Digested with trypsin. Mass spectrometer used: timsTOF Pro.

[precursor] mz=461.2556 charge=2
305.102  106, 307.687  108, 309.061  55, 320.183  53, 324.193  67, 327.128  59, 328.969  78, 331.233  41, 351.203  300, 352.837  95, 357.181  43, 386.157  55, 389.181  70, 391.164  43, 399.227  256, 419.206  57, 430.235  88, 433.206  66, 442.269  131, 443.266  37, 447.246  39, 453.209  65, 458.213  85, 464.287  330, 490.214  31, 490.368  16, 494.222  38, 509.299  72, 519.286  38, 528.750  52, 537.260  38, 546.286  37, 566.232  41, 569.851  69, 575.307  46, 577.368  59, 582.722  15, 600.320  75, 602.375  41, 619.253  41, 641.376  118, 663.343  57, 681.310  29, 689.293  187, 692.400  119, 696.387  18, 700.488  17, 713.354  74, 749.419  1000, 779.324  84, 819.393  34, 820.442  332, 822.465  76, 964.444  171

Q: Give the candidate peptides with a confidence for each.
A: TAGDILFGK
Estimated probability: 99%

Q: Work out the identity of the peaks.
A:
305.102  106 ?, 307.687  108 ?, 309.061  55 ?, 320.183  53 ?, 324.193  67 ?, 327.128  59 b4-H2O, 328.969  78 ?, 331.233  41 ?, 351.203  300 y3, 352.837  95 ?, 357.181  43 ?, 386.157  55 ?, 389.181  70 ?, 391.164  43 ?, 399.227  256 int. GDIL, 419.206  57 ?, 430.235  88 ?, 433.206  66 ?, 442.269  131 ?, 443.266  37 ?, 447.246  39 ?, 453.209  65 ?, 458.213  85 ?, 464.287  330 y4, 490.214  31 ?, 490.368  16 ?, 494.222  38 ?, 509.299  72 ?, 519.286  38 ?, 528.750  52 ?, 537.260  38 ?, 546.286  37 ?, 566.232  41 ?, 569.851  69 ?, 575.307  46 ?, 577.368  59 y5, 582.722  15 ?, 600.320  75 ?, 602.375  41 ?, 619.253  41 ?, 641.376  118 ?, 663.343  57 ?, 681.310  29 ?, 689.293  187 ?, 692.400  119 y6, 696.387  18 ?, 700.488  17 ?, 713.354  74 ?, 749.419  1000 y7, 779.324  84 ?, 819.393  34 ?, 820.442  332 ?, 822.465  76 ?, 964.444  171 ?

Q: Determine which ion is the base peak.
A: The ion y7 accounts for m/z 749.419: the last 7 residues (GDILFGK), charge 1+.